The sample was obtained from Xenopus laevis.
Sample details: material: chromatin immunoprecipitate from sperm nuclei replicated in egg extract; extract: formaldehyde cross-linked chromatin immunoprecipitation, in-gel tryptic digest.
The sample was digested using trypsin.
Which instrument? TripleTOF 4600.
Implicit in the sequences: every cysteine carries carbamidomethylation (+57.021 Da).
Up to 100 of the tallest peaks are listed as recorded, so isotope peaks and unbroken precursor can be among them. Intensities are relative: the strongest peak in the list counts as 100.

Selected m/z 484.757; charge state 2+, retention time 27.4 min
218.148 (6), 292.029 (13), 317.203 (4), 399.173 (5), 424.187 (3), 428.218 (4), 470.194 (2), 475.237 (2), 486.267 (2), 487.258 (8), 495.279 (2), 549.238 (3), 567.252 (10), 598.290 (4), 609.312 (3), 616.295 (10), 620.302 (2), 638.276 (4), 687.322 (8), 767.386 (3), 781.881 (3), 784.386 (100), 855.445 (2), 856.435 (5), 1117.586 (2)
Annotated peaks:
- 218.15: y(2)
- 487.26: y(5)
- 616.30: y(6)
- 687.32: y(7)
- 784.39: y(8)
- 428.22: y(9)^2
- 598.29: y(6)-H2O
Suggested sequence: IAPAEGPDAK (prob. 99%)
Formula: C42H69N11O15
Matched intensity: 67%
Bonds covered: 6 of 9
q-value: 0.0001
Precursor neutral mass: 967.499 Da